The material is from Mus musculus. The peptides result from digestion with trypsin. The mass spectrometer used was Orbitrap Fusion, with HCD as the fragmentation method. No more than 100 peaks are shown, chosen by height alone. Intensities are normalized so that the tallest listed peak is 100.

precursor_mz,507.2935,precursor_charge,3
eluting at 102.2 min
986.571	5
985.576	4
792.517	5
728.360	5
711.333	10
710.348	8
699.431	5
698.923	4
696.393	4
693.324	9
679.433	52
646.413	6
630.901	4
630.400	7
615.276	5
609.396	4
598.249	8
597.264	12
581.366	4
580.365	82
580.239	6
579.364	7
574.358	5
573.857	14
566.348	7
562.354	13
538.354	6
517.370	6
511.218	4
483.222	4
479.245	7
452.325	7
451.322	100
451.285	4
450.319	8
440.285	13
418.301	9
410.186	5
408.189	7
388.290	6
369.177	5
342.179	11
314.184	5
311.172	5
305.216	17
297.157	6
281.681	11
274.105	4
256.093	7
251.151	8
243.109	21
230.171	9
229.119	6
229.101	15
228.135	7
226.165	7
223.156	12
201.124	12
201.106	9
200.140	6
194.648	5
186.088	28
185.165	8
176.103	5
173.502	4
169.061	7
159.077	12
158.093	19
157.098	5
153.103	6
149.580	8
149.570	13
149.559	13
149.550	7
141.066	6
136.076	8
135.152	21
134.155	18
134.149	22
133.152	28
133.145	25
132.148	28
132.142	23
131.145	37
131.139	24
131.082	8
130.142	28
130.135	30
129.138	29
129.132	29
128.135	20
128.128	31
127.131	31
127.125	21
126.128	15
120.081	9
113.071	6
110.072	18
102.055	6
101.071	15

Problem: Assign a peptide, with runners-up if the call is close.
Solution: NAGVEGSLIVEK(tmtpro)
Confidence in the match: almost certain, 99%

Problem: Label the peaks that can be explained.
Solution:
mz,ion
102.06,immonium E
126.13,reporter ion
127.13,reporter ion
127.13,reporter ion
128.13,reporter ion
128.14,reporter ion
129.13,reporter ion
129.14,reporter ion
130.14,reporter ion
130.14,reporter ion
131.14,reporter ion
131.15,reporter ion
132.14,reporter ion
132.15,reporter ion
133.15,reporter ion
133.15,reporter ion
134.15,reporter ion
134.16,reporter ion
135.15,reporter ion
157.10,internal GV
158.09,a2
169.06,b2-NH3
186.09,b2
201.12,internal SL
226.17,y1^2
228.14,internal AGV
229.12,internal VE
243.11,b3
256.09,internal EGS-H2O
274.11,internal EGS
281.68,y2-H2O^2
305.22,whole tag
314.18,a4
342.18,b4
451.32,y1
452.33,y1 M+1
511.22,b6-NH3
562.35,y2-H2O
580.37,y2
581.37,y2 M+1
597.26,b7-H2O
598.25,b7-NH3
615.28,b7
679.43,y3
710.35,b8-H2O
711.33,b8-NH3
728.36,b8
792.52,y4

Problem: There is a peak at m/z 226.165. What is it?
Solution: The m/z 226.165 peak is y1^2, meaning the last residue (K), charge 2+.

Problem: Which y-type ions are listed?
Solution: y1, y2, y3 and y4.

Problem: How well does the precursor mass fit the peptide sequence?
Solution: theoretical_mz=507.2932; error=+0.6 ppm.

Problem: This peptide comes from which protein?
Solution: 60 kDa heat shock protein, mitochondrial (Hspd1, P63038), residues 482 to 493.